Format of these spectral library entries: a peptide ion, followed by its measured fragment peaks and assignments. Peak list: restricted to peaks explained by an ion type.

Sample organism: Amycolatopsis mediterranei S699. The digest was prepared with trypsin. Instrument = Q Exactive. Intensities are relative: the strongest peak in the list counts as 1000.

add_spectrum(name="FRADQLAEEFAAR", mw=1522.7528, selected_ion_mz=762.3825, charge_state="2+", mz_values=np.array([1349.631,1321.650,1278.599,1220.598,1149.545,1060.508,1034.529,1017.502,931.465,793.385,753.870,753.379,722.341,593.302,530.760,490.240,473.213,464.259,304.177,287.151,175.119,158.092,120.081]), intensity_values=np.array([166,85,85,393,110,360,639,113,313,327,105,95,85,307,95,1000,71,372,87,322,714,116,546]), ion=["b12","a12","b11","y11","y10","b9","y9","y9-NH3","b8","y7","prec-NH3^2+","prec-H2O^2+","y6","y5","b9^2+","b4","b4-NH3","y4","b2","b2-NH3","y1","y1-NH3","imm. F"])
Conf.: 0.99